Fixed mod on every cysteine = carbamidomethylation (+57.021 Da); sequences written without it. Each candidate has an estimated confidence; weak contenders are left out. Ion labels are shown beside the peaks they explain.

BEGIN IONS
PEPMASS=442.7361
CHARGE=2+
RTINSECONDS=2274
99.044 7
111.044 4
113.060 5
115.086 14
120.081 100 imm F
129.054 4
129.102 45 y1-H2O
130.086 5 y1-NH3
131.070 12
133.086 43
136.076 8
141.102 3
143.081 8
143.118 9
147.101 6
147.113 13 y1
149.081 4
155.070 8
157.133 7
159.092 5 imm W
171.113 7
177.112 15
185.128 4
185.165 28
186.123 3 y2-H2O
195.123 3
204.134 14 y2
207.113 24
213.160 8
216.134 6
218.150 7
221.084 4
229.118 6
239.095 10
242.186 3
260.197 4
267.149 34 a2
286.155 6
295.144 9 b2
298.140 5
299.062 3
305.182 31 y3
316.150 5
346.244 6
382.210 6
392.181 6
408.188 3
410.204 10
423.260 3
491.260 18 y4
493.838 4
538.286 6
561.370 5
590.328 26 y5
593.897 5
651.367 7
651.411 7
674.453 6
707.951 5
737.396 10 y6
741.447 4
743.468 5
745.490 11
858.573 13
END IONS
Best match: FFVWTGK
Confidence: 99%
Chemical formula: C46H61N9O9 | Calculated mass: 883.4592 Da | Explained intensity: 43% | Bonds covered: 6 of 6 | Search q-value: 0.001 | Protein's organism: Drosophila melanogaster | Precursor neutral mass: 883.458 Da

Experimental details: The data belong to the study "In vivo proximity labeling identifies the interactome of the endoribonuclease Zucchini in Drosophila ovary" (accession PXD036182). Material from Drosophila melanogaster was analysed. Sample conditions: material: ovary; extract: streptavidin-enriched biotinylated peptides. The proteins were cleaved with trypsin. Acquired on Orbitrap Eclipse with HCD.